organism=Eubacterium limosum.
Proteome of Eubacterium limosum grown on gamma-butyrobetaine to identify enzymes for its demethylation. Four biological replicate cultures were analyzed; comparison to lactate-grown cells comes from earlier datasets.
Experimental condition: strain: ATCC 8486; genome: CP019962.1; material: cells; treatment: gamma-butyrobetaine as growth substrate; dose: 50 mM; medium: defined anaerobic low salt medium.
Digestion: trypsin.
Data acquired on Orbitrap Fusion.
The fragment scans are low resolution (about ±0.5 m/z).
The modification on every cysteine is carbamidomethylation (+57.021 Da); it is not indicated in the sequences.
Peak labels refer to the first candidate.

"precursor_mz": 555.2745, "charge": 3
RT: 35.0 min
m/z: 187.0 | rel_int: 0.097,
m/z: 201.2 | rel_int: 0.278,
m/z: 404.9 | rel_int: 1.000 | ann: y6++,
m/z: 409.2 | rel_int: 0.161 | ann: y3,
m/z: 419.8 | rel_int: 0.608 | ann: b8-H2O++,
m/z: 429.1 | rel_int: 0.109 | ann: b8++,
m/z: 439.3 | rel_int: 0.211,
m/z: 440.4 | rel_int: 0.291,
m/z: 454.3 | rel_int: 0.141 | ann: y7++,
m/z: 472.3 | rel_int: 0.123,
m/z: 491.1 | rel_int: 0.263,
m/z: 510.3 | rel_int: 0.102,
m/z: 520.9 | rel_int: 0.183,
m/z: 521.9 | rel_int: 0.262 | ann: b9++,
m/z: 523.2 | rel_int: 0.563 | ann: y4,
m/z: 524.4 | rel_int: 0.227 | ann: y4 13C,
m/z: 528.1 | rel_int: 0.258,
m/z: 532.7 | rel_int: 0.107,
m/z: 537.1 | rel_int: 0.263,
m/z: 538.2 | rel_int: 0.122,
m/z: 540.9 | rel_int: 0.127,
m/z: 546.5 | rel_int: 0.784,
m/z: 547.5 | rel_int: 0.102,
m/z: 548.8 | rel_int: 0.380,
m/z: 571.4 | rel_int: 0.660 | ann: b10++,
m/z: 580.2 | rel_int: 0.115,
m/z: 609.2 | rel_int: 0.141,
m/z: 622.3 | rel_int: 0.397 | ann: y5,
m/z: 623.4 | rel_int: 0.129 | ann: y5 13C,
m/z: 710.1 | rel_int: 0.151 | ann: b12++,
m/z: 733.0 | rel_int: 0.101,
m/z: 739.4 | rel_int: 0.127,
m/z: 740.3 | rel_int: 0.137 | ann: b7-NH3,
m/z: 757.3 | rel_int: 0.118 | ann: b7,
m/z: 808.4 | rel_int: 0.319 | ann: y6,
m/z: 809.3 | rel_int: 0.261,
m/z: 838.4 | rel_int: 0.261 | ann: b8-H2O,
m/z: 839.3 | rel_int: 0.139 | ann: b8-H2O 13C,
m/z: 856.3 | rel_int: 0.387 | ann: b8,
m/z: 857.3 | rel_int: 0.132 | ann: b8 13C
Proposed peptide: NPESDLTVWVNYAR - 90%
Matched intensity: 57%; Bond coverage: 6 of 13; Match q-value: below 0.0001; Precursor neutral mass: 1662.802 Da